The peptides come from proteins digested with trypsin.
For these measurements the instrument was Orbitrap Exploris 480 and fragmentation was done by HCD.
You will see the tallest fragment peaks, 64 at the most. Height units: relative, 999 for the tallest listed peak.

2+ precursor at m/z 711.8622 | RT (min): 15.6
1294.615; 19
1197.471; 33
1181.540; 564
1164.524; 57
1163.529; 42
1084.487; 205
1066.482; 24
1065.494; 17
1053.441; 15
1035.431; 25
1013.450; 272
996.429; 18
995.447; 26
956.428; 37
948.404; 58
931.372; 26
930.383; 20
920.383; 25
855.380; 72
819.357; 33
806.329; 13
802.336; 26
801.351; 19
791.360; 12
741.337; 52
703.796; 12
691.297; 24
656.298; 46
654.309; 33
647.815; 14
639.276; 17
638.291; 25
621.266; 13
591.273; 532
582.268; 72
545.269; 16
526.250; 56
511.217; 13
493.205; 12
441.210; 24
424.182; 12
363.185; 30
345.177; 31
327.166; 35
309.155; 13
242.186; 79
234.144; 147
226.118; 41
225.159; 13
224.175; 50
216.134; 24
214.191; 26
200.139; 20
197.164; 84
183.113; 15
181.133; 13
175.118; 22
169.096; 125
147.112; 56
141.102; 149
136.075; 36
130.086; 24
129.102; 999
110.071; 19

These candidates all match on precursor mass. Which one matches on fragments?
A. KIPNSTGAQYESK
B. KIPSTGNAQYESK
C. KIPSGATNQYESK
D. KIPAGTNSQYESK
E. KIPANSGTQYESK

D (KIPAGTNSQYESK). Match counts for b and y ions: 11 for A, 11 for B, 11 for C, 15 for D and 12 for E.

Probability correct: 99%
Labelled peaks:
m/z 129.102: y1-H2O+
m/z 1181.540: y11+
m/z 591.273: y11++
m/z 1013.450: y9+
m/z 1084.487: y10+
m/z 141.102: int PA-CO
m/z 234.144: y2+
m/z 169.096: int PA
m/z 242.186: b2+
m/z 582.268: y11-H2O++
m/z 855.380: y7+
m/z 1164.524: y11-H2O+ isotope
m/z 526.250: y4+
m/z 147.112: y1+
m/z 741.337: y6+
m/z 224.175: b2-H2O+
m/z 1163.529: y11-H2O+
m/z 226.118: int PAG
m/z 956.428: y8+
m/z 136.075: immonium Y
m/z 327.166: int PAGT
m/z 654.309: y5+
m/z 345.177: y3-H2O+
m/z 363.185: y3+
m/z 995.447: y9-H2O+
m/z 214.191: a2+
m/z 441.210: int PAGTN
m/z 1066.482: y10-H2O+
m/z 130.086: y1-NH3+
m/z 216.134: y2-H2O+
m/z 1294.615: y12+
m/z 996.429: y9-NH3+
m/z 647.815: y12++
m/z 225.159: b2-NH3+
m/z 493.205: int NSQY